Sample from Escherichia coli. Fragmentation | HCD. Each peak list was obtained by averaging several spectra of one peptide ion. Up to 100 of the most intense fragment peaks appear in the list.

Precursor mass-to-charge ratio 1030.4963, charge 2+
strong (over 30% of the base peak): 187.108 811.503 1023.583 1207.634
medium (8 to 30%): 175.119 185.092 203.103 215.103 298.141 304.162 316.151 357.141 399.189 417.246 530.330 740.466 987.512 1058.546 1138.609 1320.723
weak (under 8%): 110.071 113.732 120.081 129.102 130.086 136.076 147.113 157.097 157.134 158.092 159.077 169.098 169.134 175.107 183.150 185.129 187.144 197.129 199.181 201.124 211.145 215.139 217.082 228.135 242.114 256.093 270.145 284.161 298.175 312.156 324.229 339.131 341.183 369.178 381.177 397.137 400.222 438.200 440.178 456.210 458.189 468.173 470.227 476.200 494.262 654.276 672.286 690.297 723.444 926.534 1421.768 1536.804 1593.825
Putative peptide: DVTTGDTLC(ox)DPDAPIILER (confidence 99%)
Molecular formula: C86H142N22O34S | Theoretical neutral mass: 2058.9780 Da | Intensity explained: 66% | Protein match: Elongation factor G (fusA, P0A6M8) | Protein's organism: Escherichia coli | Stretches of unproven order: D1-V2, T4-T7, L8-C9, P14-I15
Fragment ions:
* 1023.583 = y9
* 811.503 = y7
* 187.108 = a2
* 740.466 = y6
* 175.119 = y1
* 215.103 = b2
* 417.246 = y3
* 298.141 = b3-H2O
* 185.092 = TT-H2O internal
* 1138.609 = y10
* 399.189 = b4-H2O
* 530.330 = y4
* 316.151 = b3
* 304.162 = y2
* 203.103 = TT internal
* 197.129 = TL-H2O internal
* 187.144 = TL-CO internal
* 324.229 = PII internal
* 211.145 = PI internal
* 217.082 = DT internal
* 215.139 = TL internal
* 381.177 = PDAP internal
* 672.286 = b7-H2O
* 201.124 = VT internal
* 926.534 = y8
* 456.210 = b5-H2O
* 690.297 = b7
* 159.077 = TG internal
* 183.150 = PI-CO internal
* 175.107 = TT-CO internal
* 494.262 = PDAPI internal
* 723.444 = y6-NH3
* 158.092 = y1-NH3
* 169.098 = AP internal
* 400.222 = y3-NH3